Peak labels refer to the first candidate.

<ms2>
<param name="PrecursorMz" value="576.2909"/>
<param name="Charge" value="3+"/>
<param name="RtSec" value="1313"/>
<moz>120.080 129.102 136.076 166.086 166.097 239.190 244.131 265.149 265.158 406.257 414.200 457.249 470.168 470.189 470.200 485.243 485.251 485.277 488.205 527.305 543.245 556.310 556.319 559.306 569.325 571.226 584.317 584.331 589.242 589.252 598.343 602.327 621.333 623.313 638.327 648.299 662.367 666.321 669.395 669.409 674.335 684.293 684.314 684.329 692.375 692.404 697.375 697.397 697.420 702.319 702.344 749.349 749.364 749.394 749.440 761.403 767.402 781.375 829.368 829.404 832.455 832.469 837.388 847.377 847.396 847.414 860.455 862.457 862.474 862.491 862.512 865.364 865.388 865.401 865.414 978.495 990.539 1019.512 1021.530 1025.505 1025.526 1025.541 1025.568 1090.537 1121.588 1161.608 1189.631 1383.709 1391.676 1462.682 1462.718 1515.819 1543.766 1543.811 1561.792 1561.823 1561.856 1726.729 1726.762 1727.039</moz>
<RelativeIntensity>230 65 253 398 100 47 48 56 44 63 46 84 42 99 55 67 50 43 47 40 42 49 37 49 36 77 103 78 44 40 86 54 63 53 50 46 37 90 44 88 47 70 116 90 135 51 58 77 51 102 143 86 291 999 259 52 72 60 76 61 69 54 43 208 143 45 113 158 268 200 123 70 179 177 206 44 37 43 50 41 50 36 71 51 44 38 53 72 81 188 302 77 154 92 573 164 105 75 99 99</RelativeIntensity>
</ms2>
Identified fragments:
166.086 y(1)+ +F
265.158 y(2)+ +V
621.333 y(5)+ +REA
692.375 y(6)+ +A
749.394 y(7)+ +G
862.474 y(8)+ +I
1025.541 y(9)+ +Y
488.205 b(4)+
589.242 b(5)+ +T
702.319 b(6)+ +L
865.388 b(7)+ +Y
978.495 b(8)+ +I
1391.676 b(12)+
1462.718 b(13)+ +A
1561.792 b(14)+ +V
1121.588 y(10)-NH3+
470.189 b(4)-H2O+
571.226 b(5)-H2O+
684.314 b(6)-H2O+
847.377 b(7)-H2O+
623.313 b(11)-NH3++
1543.766 b(14)-H2O+
674.335 a(6)+
244.131 DK internal
120.080 imm(F)
136.076 imm(Y)
Rank 1: EDKDTLYIGAREAVF (confidence 99%)
Modified residues: none | Share of listed intensity explained: 44% | Cleavages seen: 10 of 14 | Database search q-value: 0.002 | From protein: Semaphorin-4D (SEMA4D, Q92854) | Position in protein: 57-71 | Protein's organism: Homo sapiens | Precursor neutral mass: 1725.851 Da | Residues the ladder does not order: E1-D4, R11-E12

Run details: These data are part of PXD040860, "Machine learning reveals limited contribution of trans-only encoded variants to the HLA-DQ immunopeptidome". Species sampled: Homo sapiens. The peptides were not produced by a protease digestion step. These spectra were measured on TripleTOF 5600.